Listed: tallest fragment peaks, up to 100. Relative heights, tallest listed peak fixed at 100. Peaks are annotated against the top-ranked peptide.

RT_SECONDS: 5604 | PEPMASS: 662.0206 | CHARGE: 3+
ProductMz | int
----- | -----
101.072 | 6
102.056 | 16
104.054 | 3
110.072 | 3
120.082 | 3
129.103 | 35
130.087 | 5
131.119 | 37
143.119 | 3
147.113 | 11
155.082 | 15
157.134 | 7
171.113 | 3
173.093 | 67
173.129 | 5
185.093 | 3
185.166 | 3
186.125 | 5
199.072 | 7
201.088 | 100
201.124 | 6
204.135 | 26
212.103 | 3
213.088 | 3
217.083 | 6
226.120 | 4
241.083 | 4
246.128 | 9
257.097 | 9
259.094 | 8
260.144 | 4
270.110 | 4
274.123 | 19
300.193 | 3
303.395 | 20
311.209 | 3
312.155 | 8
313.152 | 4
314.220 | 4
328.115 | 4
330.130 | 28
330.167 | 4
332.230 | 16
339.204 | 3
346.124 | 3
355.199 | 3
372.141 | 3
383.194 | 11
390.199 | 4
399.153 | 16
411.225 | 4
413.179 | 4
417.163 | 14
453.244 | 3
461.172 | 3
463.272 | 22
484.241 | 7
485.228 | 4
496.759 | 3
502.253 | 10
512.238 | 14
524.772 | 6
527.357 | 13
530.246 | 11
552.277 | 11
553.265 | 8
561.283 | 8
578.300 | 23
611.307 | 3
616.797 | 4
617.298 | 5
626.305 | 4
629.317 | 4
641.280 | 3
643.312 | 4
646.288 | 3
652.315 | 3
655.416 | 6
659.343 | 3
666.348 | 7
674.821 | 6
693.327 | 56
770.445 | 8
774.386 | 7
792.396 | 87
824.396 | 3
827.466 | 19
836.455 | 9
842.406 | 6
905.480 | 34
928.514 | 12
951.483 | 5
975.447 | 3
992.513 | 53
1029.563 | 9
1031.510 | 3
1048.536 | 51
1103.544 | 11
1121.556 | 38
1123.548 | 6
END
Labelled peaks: 147.113 is y1+ +K, 527.357 is y5+, 655.416 is y7+ +GA, 770.445 is y8+ +N[Deamidated], 827.466 is y9+ +G, 928.514 is y10+ +T, 1029.563 is y11+ +T, 842.406 is b9+, 129.103 is y1-H2O+, 130.087 is y1-NH3+, 300.193 is y3-NH3+, 413.179 is b4-H2O+, 824.396 is b9-H2O+, 101.072 is immonium Q
Proposed sequence: NSQTVSPGAITTGN[Deamidated]GAPIGIK - 0.90
Mods: deamidation on N14
Chemical formula: C84H142N24O31
Calculated mass: 1983.0273 Da
Bonds covered: 8 of 20
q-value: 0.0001
Source protein: Catalase (Cat, P17336)
Residues: 16-36
Species: Drosophila melanogaster
Neutral mass: 1983.040 Da
Order not shown by the fragments: N1-A9, G15-A16, P17-I20

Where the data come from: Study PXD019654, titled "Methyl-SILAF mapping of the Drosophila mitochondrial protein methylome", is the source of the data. The sample is from Drosophila melanogaster. Proteins were digested with trypsin. The data were collected using HCD fragmentation.